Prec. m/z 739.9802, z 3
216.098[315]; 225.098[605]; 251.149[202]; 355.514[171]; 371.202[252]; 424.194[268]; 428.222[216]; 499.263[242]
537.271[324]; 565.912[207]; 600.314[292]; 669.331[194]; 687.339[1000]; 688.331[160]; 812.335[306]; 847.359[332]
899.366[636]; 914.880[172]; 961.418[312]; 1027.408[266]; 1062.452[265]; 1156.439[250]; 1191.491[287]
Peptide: SGAAHLC[+57.0215]DSQETNC[+57.0215]STAGHSK
Match confidence: 99%
Chemical formula: C85H136N30O36S2
Mass error: +0.6 ppm
Share of listed intensity explained: 87%
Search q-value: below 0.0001
Protein match: Ubiquitin carboxyl-terminal hydrolase 36 (USP36, Q9P275)
Protein positions: 632-652
Taxon: Homo sapiens
Neutral mass: 2216.919 Da
Residues whose order the peaks leave open: S1-A3, A4-H5, C7-D8, H19-K21
What each peak is: {"y7": 687.339, "b9": 899.366, "int HS": 225.098, "y8": 847.359, "b6": 537.271, "b3": 216.098, "y9": 961.418, "b8": 812.335, "y6": 600.314, "y11": 1191.491, "b5": 424.194, "b10": 1027.408, "y10": 1062.452, "y3": 371.202, "y5": 499.263, "y4": 428.222, "int HL": 251.149, "y7-H2O": 669.331}

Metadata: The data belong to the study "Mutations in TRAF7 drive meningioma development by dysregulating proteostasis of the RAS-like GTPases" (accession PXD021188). Taxon: Homo sapiens. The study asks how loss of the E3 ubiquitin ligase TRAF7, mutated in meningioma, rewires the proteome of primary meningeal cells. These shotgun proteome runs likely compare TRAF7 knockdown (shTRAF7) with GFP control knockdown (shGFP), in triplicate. Recorded for this sample: material: primary meningeal cells; extract: tryptic digest, total proteome. The enzyme used for digestion was trypsin. Instrument of acquisition: Q Exactive HF.